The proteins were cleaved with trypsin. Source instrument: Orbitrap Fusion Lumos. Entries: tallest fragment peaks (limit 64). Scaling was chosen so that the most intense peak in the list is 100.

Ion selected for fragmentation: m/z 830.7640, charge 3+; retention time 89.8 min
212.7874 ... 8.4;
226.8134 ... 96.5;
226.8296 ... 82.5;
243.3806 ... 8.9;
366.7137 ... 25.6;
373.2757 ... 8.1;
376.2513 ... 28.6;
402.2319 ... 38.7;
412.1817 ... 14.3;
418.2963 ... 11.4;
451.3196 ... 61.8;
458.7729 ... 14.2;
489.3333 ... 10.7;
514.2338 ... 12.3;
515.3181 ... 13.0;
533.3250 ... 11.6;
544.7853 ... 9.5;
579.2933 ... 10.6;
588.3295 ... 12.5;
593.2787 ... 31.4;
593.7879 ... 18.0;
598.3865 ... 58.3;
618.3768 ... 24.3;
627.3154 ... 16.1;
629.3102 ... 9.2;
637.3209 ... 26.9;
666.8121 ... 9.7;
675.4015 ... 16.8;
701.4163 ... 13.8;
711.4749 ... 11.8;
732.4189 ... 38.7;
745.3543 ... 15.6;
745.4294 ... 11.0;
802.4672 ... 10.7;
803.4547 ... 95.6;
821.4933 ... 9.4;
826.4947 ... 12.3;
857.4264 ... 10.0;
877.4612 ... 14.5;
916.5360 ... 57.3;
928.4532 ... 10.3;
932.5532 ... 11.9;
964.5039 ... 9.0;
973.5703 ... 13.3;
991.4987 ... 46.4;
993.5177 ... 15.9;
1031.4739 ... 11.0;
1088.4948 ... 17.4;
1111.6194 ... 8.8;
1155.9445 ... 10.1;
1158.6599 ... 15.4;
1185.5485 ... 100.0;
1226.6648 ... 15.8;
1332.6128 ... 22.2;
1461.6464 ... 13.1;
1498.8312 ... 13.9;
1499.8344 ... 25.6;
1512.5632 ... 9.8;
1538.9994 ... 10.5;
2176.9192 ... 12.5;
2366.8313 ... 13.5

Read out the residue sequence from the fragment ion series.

The precursor has m/z 830.7640 and charge 3+, which gives a neutral mass of 2489.270 Da.

With water plus a proton (19.018) as the starting point, the y ladder from the C-terminus reads:
y(n) 514.2338: +495.2160 = residues not identified by this step
y(n) 627.3154: +113.0816 = L/I
y(n) 857.4264: +230.1110 = a gap that may be M + V (this step gives no order)
y(n) 928.4532: +71.0268 = A
y(n) 1031.4739: +103.0207 = C
y(n) 1088.4948: +57.0209 = G
y(n) 1185.5485: +97.0537 = P
y(n) 1332.6128: +147.0643 = F
y(n) 1461.6464: +129.0336 = E
Gap between the last y ion and the whole peptide (MH+): 1028.63 = residues not identified by this step

b series, reading in from the N-terminus, initial value a proton (1.007):
b1 376.2513: +375.2440 = A with the terminal +304.21
b2 489.3333: +113.0820 = L/I
b3 618.3768: +129.0435 = E
b4 732.4189: +114.0421 = N
b5 803.4547: +71.0358 = A
b6 916.5360: +113.0813 = L/I
b8 1158.6599: +242.1239 = a gap that may be E + L/I (this step gives no order)

The complement of y 1461.6464 lies 113.10 from b 916.5360: L/I

The steps fix [TMTpro]-ALENALLEFPGCA[230.1110 Da]L[495.2160 Da], where a mass stands for residues that they leave open. Each L may be isoleucine.

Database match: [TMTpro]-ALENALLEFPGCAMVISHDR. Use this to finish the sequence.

230.1110 Da is MV, whose residues add up to 230.109.
495.2160 Da is SHDR, whose residues add up to 495.219.
Peptide mass: 2489.273 Da (calculated).

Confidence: near certain
Peaks accounted for: 376.2513 = b1 | 489.3333 = b2 | 514.2338 = y4 | 593.2787 = y11^2 | 618.3768 = b3 | 627.3154 = y5 | 666.8121 = y12^2 | 732.4189 = b4 | 803.4547 = b5 | 857.4264 = y7 | 916.5360 = b6 | 928.4532 = y8 | 1031.4739 = y9 | 1088.4948 = y10 | 1158.6599 = b8 | 1185.5485 = y11 | 1332.6128 = y12 | 1461.6464 = y13